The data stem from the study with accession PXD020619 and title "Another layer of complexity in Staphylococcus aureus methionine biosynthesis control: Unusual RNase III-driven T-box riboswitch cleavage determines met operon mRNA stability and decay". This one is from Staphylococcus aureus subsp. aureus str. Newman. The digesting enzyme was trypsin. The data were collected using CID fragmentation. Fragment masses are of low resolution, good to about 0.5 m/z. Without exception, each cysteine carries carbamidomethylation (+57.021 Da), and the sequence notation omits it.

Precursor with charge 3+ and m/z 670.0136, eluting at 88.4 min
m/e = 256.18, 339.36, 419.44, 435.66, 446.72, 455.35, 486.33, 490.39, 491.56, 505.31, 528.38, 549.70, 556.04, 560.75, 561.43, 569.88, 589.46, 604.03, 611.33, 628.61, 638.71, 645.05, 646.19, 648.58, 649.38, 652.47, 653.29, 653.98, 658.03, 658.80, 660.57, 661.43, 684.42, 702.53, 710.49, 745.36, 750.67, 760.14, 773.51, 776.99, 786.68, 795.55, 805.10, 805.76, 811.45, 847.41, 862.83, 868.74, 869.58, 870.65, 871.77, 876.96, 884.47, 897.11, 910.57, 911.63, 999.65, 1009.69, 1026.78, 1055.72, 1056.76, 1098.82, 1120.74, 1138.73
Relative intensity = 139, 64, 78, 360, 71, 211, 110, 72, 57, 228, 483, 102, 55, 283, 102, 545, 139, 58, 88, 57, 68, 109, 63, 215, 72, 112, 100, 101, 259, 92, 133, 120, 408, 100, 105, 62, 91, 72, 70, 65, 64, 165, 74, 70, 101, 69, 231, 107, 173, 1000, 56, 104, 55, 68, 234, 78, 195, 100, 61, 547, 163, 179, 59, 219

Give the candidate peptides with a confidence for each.
NHSFPTPEVEPAIVAYTK[Label:13C(6)15N(2)]
Assignment confidence: 99%

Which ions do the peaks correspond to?
ion	m/z
y2	256.18
y3	419.44
y4	490.39
y5	589.46
y6	702.53
y7	773.51
y8	870.65
y9	999.65
y10	1098.82
b3	339.36
b4	486.33
b6	684.42
b8	910.57
b9	1009.69
b9++	505.31
b10	1138.73
b10++	569.88
b13++	710.49
b14++	760.14
b15++	795.55
b16++	876.96
b12-H2O++	645.05
b15-H2O++	786.68
b12++ or y12-H2O++	653.98
y8 isotope	871.77
b8 isotope	911.63

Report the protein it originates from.
D-alanine aminotransferase (dat, P63511), residues 100 to 117.